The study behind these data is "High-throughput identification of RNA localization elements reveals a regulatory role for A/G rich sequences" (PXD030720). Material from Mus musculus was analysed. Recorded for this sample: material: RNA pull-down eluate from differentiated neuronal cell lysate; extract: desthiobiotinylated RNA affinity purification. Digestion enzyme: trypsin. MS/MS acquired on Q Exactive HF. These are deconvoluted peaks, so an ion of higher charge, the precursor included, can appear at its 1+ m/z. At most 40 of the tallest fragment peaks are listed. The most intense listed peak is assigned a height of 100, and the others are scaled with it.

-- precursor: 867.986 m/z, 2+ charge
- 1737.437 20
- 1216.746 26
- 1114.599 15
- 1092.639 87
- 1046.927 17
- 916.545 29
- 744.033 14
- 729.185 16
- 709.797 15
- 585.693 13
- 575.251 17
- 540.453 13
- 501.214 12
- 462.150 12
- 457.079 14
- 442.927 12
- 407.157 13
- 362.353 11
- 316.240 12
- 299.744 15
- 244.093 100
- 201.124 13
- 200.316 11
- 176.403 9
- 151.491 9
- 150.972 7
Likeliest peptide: DQYISVLQTQVSLLK
P(correct): 0.60
Other possibilities: none close
Neutral mass: 1733.957 Da
Ions assigned: {"b2": 244.093, "b3": 407.157, "y8": 916.545}